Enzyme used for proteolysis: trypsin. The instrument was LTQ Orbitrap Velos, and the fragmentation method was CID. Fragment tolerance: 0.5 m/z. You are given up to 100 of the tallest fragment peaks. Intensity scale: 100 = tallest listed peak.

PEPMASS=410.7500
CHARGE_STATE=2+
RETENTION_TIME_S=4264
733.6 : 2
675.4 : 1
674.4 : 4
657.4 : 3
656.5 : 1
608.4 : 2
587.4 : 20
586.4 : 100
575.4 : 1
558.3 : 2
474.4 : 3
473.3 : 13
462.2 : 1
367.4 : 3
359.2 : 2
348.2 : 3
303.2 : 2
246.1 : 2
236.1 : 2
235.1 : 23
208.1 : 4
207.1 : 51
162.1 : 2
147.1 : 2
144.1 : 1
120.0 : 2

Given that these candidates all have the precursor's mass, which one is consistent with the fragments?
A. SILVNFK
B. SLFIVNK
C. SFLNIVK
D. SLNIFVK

SFLNIVK, choice C.

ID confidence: 0.99
Ions assigned: {"147.1": "y1", "207.1": "a2", "235.1": "b2", "246.1": "y2", "348.2": "b3", "359.2": "y3", "367.4": "y6++", "473.3": "y4", "474.4": "y4 isotope", "558.3": "b5-NH3", "575.4": "b5", "586.4": "y5", "587.4": "y5 isotope", "657.4": "b6-NH3", "674.4": "b6", "675.4": "b6 isotope"}